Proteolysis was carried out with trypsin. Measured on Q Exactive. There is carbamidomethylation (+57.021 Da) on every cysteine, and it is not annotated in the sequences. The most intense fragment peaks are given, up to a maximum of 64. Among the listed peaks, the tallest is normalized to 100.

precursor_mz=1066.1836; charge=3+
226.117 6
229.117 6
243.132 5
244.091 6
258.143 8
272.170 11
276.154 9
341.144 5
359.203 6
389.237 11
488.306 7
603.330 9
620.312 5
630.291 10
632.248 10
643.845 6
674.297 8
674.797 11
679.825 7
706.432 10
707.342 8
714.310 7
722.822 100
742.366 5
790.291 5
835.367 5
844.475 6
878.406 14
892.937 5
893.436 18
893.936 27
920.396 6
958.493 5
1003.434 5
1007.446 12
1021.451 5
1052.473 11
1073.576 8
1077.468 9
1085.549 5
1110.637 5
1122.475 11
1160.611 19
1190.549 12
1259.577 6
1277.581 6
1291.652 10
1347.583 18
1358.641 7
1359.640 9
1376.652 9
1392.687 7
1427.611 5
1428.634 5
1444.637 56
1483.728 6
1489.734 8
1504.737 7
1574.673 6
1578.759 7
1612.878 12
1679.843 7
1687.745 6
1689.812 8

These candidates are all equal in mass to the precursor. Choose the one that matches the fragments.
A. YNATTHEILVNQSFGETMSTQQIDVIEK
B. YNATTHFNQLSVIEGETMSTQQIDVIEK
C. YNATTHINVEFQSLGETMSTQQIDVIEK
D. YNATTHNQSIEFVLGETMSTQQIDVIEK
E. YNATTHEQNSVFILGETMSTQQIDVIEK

B - YNATTHFNQLSVIEGETMSTQQIDVIEK. The counts of b and y ions that match are 10 for A, 16 for B, 10 for C, 12 for D and 10 for E.

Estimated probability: 99%
Peak identities:
mz,ion
1160.611,y10
1190.549,b10
389.237,y3
630.291,b11-H2O++
1291.652,y11
1376.652,b12
276.154,y2
603.330,y5
1359.640,b12-H2O 13C
1077.468,b9
1073.576,y9
1489.734,b13
258.143,y2-H2O
1578.759,y14
488.306,y4
679.825,b12-H2O++
1358.641,b12-H2O
1392.687,y12
1277.581,b11
844.475,y7
1259.577,b11-H2O
835.367,b7